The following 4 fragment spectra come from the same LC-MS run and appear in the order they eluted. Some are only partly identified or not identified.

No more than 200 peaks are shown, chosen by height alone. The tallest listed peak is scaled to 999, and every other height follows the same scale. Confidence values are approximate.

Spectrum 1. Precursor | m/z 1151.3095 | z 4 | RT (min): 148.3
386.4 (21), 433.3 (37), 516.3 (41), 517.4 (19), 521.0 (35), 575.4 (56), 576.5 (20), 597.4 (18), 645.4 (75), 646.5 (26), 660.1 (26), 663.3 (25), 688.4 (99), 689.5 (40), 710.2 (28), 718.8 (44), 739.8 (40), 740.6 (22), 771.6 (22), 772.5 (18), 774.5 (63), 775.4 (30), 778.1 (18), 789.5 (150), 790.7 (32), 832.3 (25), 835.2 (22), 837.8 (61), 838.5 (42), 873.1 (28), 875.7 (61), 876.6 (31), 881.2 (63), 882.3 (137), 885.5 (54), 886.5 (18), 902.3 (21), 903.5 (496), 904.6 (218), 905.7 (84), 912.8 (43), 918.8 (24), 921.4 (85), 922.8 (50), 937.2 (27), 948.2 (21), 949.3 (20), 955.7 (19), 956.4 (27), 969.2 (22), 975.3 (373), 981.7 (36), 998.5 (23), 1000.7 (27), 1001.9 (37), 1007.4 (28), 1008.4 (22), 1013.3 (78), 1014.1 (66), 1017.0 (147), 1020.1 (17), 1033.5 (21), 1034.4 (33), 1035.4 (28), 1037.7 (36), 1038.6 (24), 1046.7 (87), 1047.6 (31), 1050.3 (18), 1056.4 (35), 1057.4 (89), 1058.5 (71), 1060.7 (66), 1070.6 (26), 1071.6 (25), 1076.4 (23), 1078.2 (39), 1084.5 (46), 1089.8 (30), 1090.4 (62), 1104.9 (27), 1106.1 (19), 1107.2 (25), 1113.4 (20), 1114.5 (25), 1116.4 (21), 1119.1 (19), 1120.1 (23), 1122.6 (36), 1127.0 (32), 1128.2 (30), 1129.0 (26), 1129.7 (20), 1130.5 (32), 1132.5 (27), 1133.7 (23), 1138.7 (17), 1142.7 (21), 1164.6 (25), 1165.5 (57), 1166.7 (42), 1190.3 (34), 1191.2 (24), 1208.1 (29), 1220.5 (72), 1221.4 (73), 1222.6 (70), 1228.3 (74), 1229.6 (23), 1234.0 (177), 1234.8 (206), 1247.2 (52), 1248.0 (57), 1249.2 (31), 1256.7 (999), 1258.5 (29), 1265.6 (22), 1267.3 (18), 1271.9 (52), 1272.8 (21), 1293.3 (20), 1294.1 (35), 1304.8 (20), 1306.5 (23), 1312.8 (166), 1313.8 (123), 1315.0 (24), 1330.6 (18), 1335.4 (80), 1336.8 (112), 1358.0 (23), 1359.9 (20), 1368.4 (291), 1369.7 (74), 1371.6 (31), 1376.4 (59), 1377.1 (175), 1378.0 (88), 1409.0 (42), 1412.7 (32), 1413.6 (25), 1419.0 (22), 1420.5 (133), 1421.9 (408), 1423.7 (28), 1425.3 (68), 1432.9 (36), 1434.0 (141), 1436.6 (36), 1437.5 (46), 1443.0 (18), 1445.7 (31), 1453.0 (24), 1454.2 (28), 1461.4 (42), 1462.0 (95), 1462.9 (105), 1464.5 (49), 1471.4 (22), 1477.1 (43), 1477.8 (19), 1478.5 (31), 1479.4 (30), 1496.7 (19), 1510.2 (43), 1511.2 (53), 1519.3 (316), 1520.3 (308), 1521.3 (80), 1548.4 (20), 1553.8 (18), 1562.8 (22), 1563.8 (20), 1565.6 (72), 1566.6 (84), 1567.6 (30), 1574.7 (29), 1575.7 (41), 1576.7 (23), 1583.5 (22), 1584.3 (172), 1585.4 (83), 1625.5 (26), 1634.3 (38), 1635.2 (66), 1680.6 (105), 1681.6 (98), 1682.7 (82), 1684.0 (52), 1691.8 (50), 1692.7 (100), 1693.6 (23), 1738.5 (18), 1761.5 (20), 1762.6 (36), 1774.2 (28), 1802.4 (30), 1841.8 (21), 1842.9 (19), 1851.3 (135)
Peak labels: y4 (516.3), y5 (645.4), y7 (921.4), y9 (1165.5), y15++ (882.3), y22++ (1256.7), y24++ (1377.1), y25++ (1434.0), y26++ (1462.0), y26+++ (975.3), y27++ (1519.3), y33+++ (1234.0), b3 (575.4), b4 (688.4), b5 (789.5), b6 (903.5), b7 (1000.7), b8 (1057.4), b24++ (1420.5), y24-H2O++ (1368.4), b3 13C (576.5), y5 13C (646.5), b4 13C (689.5), b5 13C (790.7), b6 13C (904.6), b8 13C (1058.5)
Leading candidate: [+229.1629]-TPFITNPGYDTENGIQLPGTTHQQPSVGQQ[+0.9840]MIFEEHGFR [10%]; alternatively [+229.1629]-TPFITNPGYDTENGIQLPGTTHQQPSVGQ[+0.9840]QMIFEEHGFR [5%]; alternatively [+229.1629]-TPFITNPGYDTEN[+0.9840]GIQLPGTTHQQPSVGQQMIFEEHGFR [5%]; alternatively [+229.1629]-TPFITNPGYDTENGIQLPGTTHQ[+0.9840]QPSVGQQMIFEEHGFR [5%]
Positional isomers that this scan does not fully resolve.

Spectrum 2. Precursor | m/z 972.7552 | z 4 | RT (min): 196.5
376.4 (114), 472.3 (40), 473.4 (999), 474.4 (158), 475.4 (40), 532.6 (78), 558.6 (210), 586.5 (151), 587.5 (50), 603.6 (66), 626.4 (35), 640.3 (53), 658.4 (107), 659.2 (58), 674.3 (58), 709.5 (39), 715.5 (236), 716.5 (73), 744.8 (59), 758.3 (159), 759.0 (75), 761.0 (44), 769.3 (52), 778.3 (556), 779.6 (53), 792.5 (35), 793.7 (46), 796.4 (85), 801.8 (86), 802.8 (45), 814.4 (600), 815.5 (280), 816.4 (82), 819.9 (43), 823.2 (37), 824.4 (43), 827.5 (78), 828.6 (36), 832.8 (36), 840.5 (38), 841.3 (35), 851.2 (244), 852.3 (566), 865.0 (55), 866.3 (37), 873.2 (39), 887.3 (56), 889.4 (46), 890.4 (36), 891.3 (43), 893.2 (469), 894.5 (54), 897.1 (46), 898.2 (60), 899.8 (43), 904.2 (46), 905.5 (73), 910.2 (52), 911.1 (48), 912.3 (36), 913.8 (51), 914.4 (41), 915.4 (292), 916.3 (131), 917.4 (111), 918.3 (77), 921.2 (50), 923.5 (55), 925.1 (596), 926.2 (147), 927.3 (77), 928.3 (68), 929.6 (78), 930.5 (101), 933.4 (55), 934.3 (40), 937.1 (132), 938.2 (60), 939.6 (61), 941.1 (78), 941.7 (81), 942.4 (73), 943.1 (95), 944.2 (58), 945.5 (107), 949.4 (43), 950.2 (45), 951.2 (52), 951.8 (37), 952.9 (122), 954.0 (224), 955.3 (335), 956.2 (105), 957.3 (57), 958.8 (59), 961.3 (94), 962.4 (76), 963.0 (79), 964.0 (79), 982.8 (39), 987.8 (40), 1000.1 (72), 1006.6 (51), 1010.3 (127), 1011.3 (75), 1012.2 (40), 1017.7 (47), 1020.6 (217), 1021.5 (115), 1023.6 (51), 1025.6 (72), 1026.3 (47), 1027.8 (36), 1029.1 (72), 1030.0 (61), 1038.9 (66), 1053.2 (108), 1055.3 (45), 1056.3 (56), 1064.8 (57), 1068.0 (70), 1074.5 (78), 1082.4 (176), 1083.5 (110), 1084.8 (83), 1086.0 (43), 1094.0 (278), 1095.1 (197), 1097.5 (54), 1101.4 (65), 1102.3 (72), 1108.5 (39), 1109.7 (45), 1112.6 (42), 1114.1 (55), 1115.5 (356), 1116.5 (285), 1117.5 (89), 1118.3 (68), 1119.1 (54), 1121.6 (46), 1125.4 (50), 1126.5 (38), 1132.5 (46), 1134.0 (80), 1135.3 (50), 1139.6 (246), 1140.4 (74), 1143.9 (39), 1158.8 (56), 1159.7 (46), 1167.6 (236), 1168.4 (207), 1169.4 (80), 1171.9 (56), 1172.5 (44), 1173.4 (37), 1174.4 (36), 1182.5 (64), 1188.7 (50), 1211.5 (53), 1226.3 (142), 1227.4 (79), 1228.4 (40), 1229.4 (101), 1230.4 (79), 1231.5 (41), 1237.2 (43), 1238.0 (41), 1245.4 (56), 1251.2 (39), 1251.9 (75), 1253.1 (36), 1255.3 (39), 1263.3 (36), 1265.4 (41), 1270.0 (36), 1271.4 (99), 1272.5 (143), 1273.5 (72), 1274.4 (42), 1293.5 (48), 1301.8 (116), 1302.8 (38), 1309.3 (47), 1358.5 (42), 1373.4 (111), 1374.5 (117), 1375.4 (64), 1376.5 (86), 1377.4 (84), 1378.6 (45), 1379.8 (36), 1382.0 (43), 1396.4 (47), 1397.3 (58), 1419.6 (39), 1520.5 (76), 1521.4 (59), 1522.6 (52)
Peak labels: y1 (376.4), y2 (473.4), y3 (586.5), y6 (929.6), y13++ (778.3), y15++ (925.1), y17++ (1010.3), b6 (658.4), b8 (814.4), b9 (915.4), b20++ (1020.6), b21++ (1094.0), b22++ (1167.6), b8-H2O (796.4), b19-H2O++ (955.3), y4 or b7 (715.5), y2 13C (474.4), y3 13C (587.5), b6 13C (659.2), b8 13C (815.5), b9 13C (916.3)
Leading candidate: TPTQMVGVTPC[+57.0215]VSGPLEDGLFFPGSEGVVTLELPK[+229.1629] [90%]
Precursor mass error: -0.6 ppm | Cleavages seen: 11 of 34

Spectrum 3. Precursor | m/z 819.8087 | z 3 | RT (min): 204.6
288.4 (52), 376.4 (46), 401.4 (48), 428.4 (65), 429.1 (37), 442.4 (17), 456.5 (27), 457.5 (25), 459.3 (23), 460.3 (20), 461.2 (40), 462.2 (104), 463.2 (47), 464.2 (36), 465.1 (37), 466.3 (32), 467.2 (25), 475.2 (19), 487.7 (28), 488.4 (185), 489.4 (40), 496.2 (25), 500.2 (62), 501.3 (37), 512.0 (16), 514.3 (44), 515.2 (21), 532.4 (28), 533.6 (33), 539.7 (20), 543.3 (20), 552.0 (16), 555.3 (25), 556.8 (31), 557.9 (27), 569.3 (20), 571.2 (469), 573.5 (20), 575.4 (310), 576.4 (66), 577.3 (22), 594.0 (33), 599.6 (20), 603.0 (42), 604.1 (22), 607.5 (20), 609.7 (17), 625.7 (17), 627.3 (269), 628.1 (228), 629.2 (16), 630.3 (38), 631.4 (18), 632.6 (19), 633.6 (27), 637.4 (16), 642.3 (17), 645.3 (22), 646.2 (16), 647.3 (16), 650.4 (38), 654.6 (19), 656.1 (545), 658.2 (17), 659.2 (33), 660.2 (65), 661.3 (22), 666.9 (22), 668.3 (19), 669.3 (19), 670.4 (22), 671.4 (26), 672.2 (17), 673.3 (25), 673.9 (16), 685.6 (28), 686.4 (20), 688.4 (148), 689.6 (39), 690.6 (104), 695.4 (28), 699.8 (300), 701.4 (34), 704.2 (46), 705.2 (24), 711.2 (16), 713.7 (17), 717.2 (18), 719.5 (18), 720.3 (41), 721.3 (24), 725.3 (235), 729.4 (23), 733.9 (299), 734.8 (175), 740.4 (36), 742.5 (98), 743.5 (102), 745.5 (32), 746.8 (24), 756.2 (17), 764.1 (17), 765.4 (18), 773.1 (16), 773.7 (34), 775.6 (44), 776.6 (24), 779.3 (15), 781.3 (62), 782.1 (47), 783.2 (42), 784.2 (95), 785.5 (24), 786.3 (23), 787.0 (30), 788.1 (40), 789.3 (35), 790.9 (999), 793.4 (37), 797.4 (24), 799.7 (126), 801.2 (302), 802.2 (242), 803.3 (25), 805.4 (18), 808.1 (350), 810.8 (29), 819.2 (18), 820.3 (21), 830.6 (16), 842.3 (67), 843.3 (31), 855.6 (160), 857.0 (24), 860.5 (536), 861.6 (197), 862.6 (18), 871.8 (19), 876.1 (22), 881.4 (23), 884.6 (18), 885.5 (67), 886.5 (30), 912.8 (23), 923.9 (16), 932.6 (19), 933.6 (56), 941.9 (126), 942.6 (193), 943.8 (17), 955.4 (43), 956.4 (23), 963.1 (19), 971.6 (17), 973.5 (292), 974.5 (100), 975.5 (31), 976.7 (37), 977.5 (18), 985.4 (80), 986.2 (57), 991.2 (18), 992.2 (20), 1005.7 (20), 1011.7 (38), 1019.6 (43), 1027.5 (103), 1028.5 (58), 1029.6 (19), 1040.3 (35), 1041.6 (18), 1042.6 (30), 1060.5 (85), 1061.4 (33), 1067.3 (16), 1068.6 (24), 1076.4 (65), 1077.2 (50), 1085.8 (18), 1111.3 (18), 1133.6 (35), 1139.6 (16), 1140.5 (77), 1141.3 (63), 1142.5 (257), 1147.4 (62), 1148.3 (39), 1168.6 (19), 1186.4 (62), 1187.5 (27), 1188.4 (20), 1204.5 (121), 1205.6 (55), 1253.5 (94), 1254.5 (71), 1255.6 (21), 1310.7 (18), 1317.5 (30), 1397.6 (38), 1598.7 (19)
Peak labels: y3 (401.4), y4 (488.4), y5 (575.4), y6 (688.4), y7 (745.5), y8 (860.5), y9 (973.5), y10 (1060.5), b5 (742.5), b6 (855.6), b8 (1027.5), b9++ (571.2), b11++ (656.1), b12++ (699.8), b14++ (799.7), b17++ (941.9), b18++ (985.4), b21++ (1142.5), y10-H2O (1042.6), b12-H2O++ (690.6), b13-H2O++ (733.9), b14-H2O++ (790.9), y4 13C (489.4), y5 13C (576.4), y6 13C (689.6), y8 13C (861.6), y9 13C (974.5), b8 13C (1028.5), y10 13C (1061.4)
Leading candidate: [+229.1629]-VQITAIGDILGSSIN[+0.9840]GLSSLIR [98%]
Precursor mass error: -0.4 ppm | Cleavages seen: 14 of 21

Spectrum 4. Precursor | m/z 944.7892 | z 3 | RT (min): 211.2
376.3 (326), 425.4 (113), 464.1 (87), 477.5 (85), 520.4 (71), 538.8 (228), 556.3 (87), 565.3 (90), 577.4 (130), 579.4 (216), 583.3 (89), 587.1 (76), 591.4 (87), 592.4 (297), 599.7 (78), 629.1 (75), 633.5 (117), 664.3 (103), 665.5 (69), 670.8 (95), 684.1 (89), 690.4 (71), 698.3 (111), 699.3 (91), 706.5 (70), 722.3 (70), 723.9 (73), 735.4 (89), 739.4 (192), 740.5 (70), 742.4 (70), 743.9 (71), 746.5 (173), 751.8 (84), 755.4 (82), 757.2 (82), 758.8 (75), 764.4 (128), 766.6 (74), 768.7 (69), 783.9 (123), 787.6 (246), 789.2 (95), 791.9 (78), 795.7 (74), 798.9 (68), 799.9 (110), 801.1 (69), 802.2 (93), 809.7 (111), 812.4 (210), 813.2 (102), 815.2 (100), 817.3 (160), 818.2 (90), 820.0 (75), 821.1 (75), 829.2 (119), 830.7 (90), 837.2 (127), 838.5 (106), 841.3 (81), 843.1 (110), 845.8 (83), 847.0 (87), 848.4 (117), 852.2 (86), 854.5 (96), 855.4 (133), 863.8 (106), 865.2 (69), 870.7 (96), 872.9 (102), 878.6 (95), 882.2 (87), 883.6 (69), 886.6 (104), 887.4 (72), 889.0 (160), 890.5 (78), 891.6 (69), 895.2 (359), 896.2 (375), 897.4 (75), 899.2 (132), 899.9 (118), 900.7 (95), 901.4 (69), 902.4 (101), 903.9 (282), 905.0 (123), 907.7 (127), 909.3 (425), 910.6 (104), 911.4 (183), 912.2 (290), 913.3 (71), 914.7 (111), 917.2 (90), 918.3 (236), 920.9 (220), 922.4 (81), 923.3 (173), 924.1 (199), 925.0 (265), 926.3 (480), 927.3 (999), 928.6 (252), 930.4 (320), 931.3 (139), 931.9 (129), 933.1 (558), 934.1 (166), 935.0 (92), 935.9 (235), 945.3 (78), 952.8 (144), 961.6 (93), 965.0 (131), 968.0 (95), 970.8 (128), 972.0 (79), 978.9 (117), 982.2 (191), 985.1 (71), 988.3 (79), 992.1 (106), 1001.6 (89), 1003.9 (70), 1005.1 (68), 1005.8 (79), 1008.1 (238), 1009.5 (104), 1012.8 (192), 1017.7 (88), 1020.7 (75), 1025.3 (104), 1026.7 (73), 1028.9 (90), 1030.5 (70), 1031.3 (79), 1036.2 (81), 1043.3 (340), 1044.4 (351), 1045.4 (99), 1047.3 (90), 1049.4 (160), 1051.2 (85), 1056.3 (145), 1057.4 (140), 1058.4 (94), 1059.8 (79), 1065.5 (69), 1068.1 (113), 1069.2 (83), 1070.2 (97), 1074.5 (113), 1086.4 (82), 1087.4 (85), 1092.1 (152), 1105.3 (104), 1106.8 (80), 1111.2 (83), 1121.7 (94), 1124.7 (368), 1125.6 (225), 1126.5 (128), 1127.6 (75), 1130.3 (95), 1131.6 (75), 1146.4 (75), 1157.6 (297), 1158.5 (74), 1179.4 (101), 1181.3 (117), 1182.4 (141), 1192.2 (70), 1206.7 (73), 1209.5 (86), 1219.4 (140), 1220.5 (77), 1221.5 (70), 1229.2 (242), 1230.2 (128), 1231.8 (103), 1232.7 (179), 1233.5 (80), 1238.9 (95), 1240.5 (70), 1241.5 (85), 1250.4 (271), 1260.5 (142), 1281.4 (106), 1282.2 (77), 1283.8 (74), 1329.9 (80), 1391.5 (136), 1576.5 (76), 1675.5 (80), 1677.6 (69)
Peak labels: y1 (376.3), y2 (477.5), y3 (592.4), y4 (739.4), y6 (927.3), y7 (1056.3), y8 (1157.6), y12++ (787.6), y14++ (895.2), y17++ (1044.4), y21++ (1250.4), b8 (817.3), b9 (930.4), b16++ (838.5), b17++ (889.0), b19++ (982.2), b23++ (1229.2), y4 13C (740.5), b8 13C (818.2), b9 13C (931.3), y8 13C (1158.5)
Leading candidate: YGLPDSLAILSEMGEVTEGMM[+15.9949]DTK[+229.1629] [95%]
Precursor mass error: -0.8 ppm | Cleavages seen: 14 of 23

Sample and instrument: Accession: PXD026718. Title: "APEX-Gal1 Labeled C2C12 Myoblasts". The biological source of the sample is Mus musculus. The study looks for cell-surface interaction partners of the glycan binding protein galectin-1 in mouse myoblasts, since these interactions influence myogenic differentiation. A proximity labeling (APEX) galectin-1 construct biotinylated nearby proteins, which were enriched on streptavidin and quantified by TMT-multiplexed LC-MS/MS. Sample details: strain: C2C12; material: myoblast cells; treatment: APEX-galectin-1 proximity labeling; extract: streptavidin enrichment of biotinylated proteins. Proteins were cut into peptides with trypsin. The instrument was Orbitrap Fusion, and the fragmentation method was CID. Fragment tolerance: 0.5 m/z.